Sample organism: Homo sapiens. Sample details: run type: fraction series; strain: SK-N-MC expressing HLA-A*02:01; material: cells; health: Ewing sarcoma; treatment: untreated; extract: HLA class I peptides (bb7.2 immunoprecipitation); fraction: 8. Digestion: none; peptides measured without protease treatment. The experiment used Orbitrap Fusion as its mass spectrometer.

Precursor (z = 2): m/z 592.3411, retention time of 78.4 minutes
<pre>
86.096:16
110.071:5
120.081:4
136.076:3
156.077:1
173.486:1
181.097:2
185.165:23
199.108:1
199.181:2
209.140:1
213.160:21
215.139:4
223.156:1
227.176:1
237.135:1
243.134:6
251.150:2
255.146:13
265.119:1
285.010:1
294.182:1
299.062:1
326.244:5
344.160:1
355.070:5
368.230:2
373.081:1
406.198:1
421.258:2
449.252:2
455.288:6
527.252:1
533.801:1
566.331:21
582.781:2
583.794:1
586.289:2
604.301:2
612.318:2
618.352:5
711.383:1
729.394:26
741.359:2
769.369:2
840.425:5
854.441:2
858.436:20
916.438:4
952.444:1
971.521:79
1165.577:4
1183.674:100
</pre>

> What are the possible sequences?
1. VIIEYPTLHV (confidence 0.99)

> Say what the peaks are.
precursor 1183.674; y8 971.521; y6 729.394; a2 185.165; y5 566.331; b2 213.160; y7 858.436; imm(L/I) 86.096; y2 255.146; int. IE 243.134; b4 455.288; imm(H) 110.071; b3 326.244; b5 618.352; y7-18 840.425; int. TL 215.139; imm(Y) 136.076; int. PTLH 449.252; int. II-28 199.181; int. PT-18 181.097; int. LH 251.150; y3 368.230; y2-18 237.135; int. PT 199.108; int. II 227.176; int. IEY 406.198; b9^2+ 533.801; y6-18 711.383; int. LH-28 223.156